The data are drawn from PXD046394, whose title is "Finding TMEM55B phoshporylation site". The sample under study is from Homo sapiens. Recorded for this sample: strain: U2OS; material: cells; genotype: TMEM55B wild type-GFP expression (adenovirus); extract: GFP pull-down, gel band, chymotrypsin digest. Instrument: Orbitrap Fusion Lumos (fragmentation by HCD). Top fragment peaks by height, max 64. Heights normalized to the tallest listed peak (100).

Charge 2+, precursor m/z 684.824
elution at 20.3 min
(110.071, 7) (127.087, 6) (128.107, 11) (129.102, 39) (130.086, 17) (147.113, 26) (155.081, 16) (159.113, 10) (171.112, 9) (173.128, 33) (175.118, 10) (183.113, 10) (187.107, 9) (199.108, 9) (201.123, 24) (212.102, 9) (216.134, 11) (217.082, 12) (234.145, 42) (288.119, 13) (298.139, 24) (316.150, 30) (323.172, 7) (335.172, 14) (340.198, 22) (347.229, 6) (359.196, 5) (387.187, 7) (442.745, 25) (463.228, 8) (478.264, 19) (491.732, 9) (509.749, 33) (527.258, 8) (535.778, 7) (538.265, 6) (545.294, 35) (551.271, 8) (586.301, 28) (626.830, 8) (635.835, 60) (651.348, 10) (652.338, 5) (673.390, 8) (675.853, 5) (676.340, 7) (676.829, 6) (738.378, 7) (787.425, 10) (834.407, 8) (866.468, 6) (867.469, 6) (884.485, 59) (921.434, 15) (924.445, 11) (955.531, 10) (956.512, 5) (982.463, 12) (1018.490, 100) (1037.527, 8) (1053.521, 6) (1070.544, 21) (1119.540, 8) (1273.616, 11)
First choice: VTDAPNKS[Phospho]EISK
Posterior probability: 0.98
Monoisotopic mass: 1367.6334 Da
Explained intensity: 61%
Cleavages seen: 6 of 11
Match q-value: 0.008
Protein match: C-Jun-amino-terminal kinase-interacting protein 4 (SPAG9, O60271)
Identified fragments:
precursor-98(2+): 635.835
y8-98: 884.485
y2: 234.145
y1-18: 129.102
y5-98: 545.294
a2: 173.128
b3: 316.150
y11-98(2+): 586.301
y1: 147.113
y8-98(2+): 442.745
b3-18: 298.139
b2: 201.123
PNK internal: 340.198
y10-98: 1070.544
y9-98(2+): 478.264
y1-17: 130.086
TDA internal: 288.119
TD internal: 217.082
y8: 982.463
y2-18: 216.134
b9-98: 924.445
y7-98: 787.425
b2-18: 183.113
PN internal: 212.102
y8(2+): 491.732
y6-98: 673.390
b10-98: 1037.527
y10-98(2+): 535.778
b4: 387.187
y3: 347.229